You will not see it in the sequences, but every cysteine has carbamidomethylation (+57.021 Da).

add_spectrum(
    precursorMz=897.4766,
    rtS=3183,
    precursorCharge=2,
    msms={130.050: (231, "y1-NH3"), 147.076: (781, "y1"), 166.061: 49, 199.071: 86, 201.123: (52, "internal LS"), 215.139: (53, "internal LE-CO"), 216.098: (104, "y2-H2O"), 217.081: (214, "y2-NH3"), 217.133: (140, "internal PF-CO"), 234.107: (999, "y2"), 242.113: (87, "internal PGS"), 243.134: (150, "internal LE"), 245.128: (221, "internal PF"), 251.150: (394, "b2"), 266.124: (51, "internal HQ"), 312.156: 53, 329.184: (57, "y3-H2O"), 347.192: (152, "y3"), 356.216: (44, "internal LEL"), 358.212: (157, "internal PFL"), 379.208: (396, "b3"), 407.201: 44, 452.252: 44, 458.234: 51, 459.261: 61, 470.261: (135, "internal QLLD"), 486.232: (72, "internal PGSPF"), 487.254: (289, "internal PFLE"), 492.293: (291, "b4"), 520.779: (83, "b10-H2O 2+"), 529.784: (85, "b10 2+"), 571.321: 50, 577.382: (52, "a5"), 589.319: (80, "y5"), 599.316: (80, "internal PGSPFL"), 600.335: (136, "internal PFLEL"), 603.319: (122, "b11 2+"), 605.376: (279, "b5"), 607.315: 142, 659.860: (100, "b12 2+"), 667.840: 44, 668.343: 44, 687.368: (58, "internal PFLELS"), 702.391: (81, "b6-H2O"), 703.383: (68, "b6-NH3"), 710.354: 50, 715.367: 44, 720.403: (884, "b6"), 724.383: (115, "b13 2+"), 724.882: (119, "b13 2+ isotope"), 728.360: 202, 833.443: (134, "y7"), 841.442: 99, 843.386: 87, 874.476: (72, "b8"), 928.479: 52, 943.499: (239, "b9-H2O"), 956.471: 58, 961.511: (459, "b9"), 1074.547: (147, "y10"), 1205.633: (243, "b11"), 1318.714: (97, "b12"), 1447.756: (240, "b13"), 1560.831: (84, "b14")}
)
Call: LHQLLDPGSPFLELSQ (high, 99%)
PTMs: none
Bond coverage: 13 of 15
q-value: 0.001
Source protein: Propionyl CoA carboxylase beta subunit (lpg1827, Q5ZUH1)
Position in protein: 60-75
Protein's organism: Legionella pneumophila
Precursor neutral mass: 1792.939 Da
Cleavage: one end was not made by the enzyme
Order not fixed by the main ion series: L1-H2, P7-G8

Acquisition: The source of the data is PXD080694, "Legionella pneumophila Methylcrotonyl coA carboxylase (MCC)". Organisms in this study: Legionella pneumophila subsp. pneumophila and Legionella pneumophila subsp. pneumophila str. Philadelphia 1. Experimental condition: strain: Philadelphia 1 (ATCC 33152); extract: StrepXT affinity purification, SDS-PAGE gel band. Enzymatic digestion was performed using trypsin. Measured on Orbitrap Exploris 240.